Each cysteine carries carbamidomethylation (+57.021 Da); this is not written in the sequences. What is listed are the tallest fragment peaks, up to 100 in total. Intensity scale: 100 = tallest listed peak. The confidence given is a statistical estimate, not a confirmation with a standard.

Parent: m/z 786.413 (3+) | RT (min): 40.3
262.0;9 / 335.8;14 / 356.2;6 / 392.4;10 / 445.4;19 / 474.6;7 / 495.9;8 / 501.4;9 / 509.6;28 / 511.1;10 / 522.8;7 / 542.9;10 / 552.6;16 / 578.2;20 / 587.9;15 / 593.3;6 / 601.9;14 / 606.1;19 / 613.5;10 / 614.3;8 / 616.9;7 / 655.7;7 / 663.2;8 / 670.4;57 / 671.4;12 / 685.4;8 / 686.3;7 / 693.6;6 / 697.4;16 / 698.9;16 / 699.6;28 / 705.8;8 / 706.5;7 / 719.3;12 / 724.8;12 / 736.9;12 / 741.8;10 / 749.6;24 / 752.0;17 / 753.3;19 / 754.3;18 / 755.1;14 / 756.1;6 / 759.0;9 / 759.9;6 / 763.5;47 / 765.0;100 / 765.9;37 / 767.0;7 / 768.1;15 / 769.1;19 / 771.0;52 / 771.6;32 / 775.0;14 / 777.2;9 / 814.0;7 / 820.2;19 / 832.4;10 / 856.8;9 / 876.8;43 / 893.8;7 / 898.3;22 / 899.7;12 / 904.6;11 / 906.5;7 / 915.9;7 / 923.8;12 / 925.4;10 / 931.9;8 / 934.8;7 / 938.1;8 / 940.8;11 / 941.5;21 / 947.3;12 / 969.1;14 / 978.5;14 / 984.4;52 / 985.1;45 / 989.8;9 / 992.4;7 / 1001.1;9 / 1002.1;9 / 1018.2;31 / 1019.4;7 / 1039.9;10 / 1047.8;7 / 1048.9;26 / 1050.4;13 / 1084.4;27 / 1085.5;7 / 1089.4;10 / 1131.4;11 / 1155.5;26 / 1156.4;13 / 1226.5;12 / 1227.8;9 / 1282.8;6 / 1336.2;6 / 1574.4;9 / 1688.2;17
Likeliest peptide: M(ox)NKSELIDAIAAS(fo)ADIPKAAAGR
Confidence: fairly high, 90%
Theoretical neutral mass: 2356.2057 Da
Cleavages seen: 15 of 22
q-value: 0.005
Observed mass: 2356.217 Da
Peak labels: {"y7++": 335.8, "y8++": 392.4, "y9": 898.3, "y11": 1084.4, "y11++": 542.9, "y12": 1155.5, "y13": 1226.5, "y15++": 705.8, "y16++": 763.5, "y17++": 820.2, "y18++": 876.8, "y19++": 940.8, "y20++": 984.4, "y21++": 1048.9, "b2": 262.0, "b5": 606.1, "b6": 719.3, "b7": 832.4, "b8": 947.3, "b9": 1018.2, "b9++": 509.6, "b10": 1131.4, "b11++": 601.9, "b15": 1574.4, "b19++": 992.4, "y12++ or a5": 578.2, "y7 or y14++": 670.4, "b9 isotope": 1019.4, "y11 isotope": 1085.5, "y12 isotope": 1156.4}

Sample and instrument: Digestion enzyme: trypsin. Instrument and fragmentation method: LTQ Orbitrap, CID. MS2 resolution: low (0.5 m/z tolerance).